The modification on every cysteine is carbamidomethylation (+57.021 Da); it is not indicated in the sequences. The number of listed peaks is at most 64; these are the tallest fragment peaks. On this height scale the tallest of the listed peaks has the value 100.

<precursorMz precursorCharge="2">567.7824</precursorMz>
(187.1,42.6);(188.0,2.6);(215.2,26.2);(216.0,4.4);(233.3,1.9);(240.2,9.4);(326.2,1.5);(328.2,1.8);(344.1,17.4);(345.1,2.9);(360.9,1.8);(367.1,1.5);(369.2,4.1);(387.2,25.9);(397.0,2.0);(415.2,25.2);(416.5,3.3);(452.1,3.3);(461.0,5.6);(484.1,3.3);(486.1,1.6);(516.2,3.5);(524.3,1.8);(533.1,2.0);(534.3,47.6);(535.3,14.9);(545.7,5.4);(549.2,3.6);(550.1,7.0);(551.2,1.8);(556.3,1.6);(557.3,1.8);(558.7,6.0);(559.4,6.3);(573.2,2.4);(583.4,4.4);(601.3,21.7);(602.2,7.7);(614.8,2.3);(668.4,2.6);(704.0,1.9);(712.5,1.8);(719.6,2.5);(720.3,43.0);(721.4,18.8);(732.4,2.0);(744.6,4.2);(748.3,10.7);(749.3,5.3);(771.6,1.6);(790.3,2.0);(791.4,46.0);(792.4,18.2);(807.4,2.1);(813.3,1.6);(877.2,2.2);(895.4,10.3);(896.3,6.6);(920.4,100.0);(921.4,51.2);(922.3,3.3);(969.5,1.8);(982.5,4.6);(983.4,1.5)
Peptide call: DVEAWFFSK[Label:13C(6)] - 0.99
Mods: a heavy SILAC label on K9 | Elemental formula: C49[13C]6H73N11O15 | Matched intensity: 83% | Bonds covered: 7 of 8 | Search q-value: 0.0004 | Protein match: Keratin, type I cytoskeletal 15 (Krt15, Q61414) | Position in protein: 285-293 | Species: Mus musculus | Observed mass: 1133.550 Da
Peak identities: a2 = 187.1; b2 = 215.2; y2 = 240.2; b3 = 344.1; y3-H2O = 369.2; y3 = 387.2; b4 = 415.2; y4 = 534.3; y4 M+1 = 535.3; b5 = 601.3; b5 M+1 = 602.2; y5 = 720.3; y5 M+1 = 721.4; b6 = 748.3; b6 M+1 = 749.3; y6 = 791.4; y6 M+1 = 792.4; b7 = 895.4; b7 M+1 = 896.3; y7 = 920.4; y7 M+1 = 921.4; b8 = 982.5; b8 M+1 = 983.4

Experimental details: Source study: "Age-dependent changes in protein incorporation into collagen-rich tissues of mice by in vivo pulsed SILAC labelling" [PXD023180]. The material is from Mus musculus. Sample conditions: treatment: pulsed SILAC heavy lysine diet. Cleavage enzyme: trypsin. Fragmented by CID. MS2 resolution: low (0.5 m/z tolerance).